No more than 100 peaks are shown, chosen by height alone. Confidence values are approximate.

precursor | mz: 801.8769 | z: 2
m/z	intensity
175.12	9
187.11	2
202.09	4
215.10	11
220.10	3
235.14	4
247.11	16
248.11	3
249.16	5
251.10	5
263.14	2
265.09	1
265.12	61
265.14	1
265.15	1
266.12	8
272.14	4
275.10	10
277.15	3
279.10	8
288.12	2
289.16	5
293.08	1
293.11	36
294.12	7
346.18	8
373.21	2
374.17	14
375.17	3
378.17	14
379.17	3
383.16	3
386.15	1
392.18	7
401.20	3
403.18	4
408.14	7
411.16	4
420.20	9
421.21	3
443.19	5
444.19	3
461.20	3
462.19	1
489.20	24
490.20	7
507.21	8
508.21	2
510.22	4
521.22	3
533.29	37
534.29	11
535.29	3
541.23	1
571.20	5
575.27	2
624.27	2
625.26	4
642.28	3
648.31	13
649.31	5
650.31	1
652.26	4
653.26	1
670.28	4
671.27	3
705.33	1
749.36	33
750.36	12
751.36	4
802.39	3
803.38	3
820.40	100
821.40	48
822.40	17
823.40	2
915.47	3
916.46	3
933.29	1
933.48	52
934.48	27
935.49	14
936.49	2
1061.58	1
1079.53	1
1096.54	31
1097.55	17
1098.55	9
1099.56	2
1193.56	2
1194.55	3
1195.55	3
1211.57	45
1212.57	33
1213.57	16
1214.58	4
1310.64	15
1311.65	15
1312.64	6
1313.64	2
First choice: unknown
Observed mass: 1601.739 Da

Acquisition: The sample: organism: Methanomassiliicoccus luminyensis; strain: DSM 25720; material: cells; extract: whole cell extract; time: 10 days growth. Digest: trypsin. Peptides were fragmented with HCD and the spectra were recorded on Q Exactive.